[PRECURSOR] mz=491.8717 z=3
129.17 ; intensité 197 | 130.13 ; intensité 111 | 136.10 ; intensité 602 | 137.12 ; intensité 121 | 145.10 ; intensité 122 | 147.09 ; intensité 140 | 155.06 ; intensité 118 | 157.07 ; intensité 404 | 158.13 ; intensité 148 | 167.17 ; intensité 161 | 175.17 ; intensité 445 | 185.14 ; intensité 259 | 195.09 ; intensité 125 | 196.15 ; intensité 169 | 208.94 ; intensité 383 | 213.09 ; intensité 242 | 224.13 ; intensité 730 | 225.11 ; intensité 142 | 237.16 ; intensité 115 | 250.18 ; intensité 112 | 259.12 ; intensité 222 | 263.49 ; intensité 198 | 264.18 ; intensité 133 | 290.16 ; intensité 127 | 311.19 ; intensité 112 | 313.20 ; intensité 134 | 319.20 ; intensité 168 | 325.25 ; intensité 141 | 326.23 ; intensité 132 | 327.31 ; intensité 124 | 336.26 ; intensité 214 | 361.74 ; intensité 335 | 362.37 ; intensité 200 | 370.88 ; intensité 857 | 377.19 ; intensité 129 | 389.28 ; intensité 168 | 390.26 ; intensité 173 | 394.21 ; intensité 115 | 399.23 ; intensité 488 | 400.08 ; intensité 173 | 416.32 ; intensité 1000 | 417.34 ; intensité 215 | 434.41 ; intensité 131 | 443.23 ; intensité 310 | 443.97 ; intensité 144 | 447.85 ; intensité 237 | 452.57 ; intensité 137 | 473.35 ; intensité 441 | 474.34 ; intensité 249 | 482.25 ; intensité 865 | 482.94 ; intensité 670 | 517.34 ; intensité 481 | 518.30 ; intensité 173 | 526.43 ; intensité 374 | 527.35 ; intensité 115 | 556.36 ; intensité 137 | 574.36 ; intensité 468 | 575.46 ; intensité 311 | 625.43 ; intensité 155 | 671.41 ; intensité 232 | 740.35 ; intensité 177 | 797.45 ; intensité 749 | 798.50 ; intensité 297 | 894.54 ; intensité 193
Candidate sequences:
  SGYSSPGS[+79.9663]PGTPGSR, 0.70
  SGYSS[+79.9663]PGSPGTPGSR, 0.20
  SGYS[+79.9663]SPGSPGTPGSR, 0.05
Positional isomers that this scan does not fully resolve.
Protein: Microtubule-associated protein tau (Mapt, P10637); Taxon: Mus musculus; Observed mass: 1472.593 Da
Annotated peaks (best match): 416.32 y(4)+, 482.25 b(5)+, 370.88 y(8)-H3PO4++, 136.10 immonium Y, 399.23 y(9)-H3PO4++ or y(4)-NH3+, 517.34 y(5)+, 574.36 y(6)+, 175.17 y(1)+, 157.07 y(1)-H2O+, 671.41 y(7)+, 417.34 y(4)+ isotope, 336.26 y(7)++, 894.54 y(10)-H3PO4+, 518.30 y(5)+ isotope, 319.20 y(3)+, 556.36 y(6)-H2O+, 377.19 b(4)-H2O+, 290.16 b(3)-H2O+ or b(6)++, 145.10 b(2)+

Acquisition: The sample was obtained from Mus musculus. Mass spectrometer used: Orbitrap Fusion Lumos. Fragment masses are of low resolution, good to about 0.5 m/z.